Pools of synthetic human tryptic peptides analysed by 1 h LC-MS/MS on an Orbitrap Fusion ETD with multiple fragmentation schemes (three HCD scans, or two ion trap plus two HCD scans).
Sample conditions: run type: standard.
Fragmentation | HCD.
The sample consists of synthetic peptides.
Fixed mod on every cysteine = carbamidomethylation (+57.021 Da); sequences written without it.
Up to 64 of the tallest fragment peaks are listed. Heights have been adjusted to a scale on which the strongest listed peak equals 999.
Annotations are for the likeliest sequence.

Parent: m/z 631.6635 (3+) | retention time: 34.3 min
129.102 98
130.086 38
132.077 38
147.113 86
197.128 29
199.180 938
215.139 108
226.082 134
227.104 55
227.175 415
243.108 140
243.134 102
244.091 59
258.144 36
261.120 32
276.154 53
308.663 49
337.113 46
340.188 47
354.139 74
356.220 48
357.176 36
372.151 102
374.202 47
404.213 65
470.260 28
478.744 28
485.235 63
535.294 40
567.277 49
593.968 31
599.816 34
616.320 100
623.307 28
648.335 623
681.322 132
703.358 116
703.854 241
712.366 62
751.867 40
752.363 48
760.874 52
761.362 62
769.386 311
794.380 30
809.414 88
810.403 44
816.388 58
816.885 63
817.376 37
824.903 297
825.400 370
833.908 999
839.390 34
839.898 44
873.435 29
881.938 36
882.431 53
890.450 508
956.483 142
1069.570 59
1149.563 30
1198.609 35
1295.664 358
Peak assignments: 147.113 = y_1, 276.154 = y_2, 404.213 = y_4, 567.277 = y_5, 681.322 = y_6, 809.414 = y_7, 956.483 = y_8, 478.744 = y_8 2+, 1069.570 = y_9, 1198.609 = y_10, 1295.664 = y_11, 648.335 = y_11 2+, 712.366 = y_12 2+, 769.386 = y_13 2+, 833.908 = y_14 2+, 890.450 = y_15 2+, 593.968 = y_15 3+, 227.175 = b_2, 356.220 = b_3, 470.260 = b_4, 129.102 = y_1-H2O, 130.086 = y_1-NH3, 258.144 = y_2-H2O, 703.358 = y_12-H2O 2+, 703.854 = y_12-NH3 2+, 760.874 = y_13-NH3 2+, 824.903 = y_14-H2O 2+, 825.400 = y_14-NH3 2+, 881.938 = y_15-NH3 2+, 199.180 = a_2, 215.139 = int. LE-CO, 226.082 = int. EN-H2O, 227.104 = int. PE, 243.108 = int. NQ, 243.134 = int. LE, 244.091 = int. EN, 340.188 = int. PEI, 354.139 = int. ENQ-H2O, 357.176 = int. LEN, 372.151 = int. ENQ, 485.235 = int. LENQ
Proposed peptides:
1. ILENQPEIFKNYGAEK - 99%
Modifications: none
Precursor error: +0.4 ppm
Neutral mass: 1891.969 Da
Order taken from the database: G13-A14